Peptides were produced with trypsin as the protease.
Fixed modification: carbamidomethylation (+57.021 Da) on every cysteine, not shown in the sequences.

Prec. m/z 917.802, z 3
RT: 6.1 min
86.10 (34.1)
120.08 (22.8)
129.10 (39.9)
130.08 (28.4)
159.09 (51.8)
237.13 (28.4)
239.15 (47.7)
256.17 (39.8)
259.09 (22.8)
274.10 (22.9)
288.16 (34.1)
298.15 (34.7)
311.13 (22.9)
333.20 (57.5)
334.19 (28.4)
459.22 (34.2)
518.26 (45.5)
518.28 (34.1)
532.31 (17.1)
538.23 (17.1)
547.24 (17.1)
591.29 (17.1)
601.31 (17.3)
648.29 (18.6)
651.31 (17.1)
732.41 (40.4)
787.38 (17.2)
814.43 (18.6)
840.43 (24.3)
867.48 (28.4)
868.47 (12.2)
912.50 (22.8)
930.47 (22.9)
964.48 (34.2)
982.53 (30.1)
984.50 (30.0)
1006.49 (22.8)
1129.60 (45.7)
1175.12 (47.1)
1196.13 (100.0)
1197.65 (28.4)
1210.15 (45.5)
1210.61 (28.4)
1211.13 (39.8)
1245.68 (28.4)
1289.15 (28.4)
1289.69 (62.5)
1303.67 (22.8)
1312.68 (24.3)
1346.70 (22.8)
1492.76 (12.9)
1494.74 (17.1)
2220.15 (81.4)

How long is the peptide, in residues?
It has 23 residues.

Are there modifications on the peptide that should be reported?
No, there is none to report.

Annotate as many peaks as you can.
333.20 (y2), 532.31 (y5), 1006.49 (y9), 1346.70 (y12), 1175.12 (y20^2+), 256.17 (b2), 518.26 (b4), 732.41 (b6), 982.53 (b8), 1129.60 (b9), 1492.76 (b12), 2220.15 (b18), 1210.15 (b21^2+), 239.15 (b2-NH3), 120.08 (b2-NH3^2+), 601.31 (b5-H2O), 964.48 (b8-H2O), 86.10 (immonium L/I)

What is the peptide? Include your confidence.
VRFDTLYSFIYSPRPFTEAGAWK 0.99

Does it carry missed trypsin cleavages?
1, after R2.